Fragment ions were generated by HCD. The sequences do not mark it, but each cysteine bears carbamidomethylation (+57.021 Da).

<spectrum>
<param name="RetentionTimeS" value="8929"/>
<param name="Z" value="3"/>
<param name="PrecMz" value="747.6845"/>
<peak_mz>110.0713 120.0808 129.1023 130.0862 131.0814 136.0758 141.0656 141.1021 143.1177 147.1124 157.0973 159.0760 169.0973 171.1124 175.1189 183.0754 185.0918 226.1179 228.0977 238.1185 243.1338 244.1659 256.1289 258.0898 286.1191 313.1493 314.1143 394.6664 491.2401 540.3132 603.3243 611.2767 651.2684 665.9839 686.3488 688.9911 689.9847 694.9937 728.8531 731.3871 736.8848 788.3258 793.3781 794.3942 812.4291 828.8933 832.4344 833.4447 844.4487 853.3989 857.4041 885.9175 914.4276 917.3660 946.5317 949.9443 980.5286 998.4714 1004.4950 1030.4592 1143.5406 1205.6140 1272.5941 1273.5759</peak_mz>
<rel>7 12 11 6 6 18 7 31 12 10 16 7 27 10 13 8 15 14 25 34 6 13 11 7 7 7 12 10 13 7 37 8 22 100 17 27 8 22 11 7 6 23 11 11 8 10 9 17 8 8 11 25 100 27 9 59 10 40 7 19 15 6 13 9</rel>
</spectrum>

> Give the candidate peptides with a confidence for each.
ASSPAGGGAEALELLEHCGVCR [99%]

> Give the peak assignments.
914.4276: y17++; 665.9839: y19+++; 949.9443: y18++; 998.4714: y19++; 238.1185: internal-SPA-H2O; 141.1021: internal-PA-CO; 917.3660: y7; 169.0973: internal-PA; 228.0977: b3-H2O; 885.9175: y16++; 788.3258: y6; 694.9937: y20+++; 651.2684: y5; 1030.4592: y8; 157.0973: internal-GV; 185.0918: internal-SP; 1143.5406: y9; 226.1179: internal-PAG; 491.2401: y4; 1272.5941: y10; 175.1189: y1; 728.8531: y12++; 857.4041: y15++; 793.3781: y13++; 129.1023: internal-GV-CO; 256.1289: internal-SPA; 394.6664: y6++; 828.8933: y14++; 141.0656: b2-H2O; 313.1493: internal-SPAG; 159.0760: b2; 110.0713: H immonium; 243.1338: internal-LE; 131.0814: a2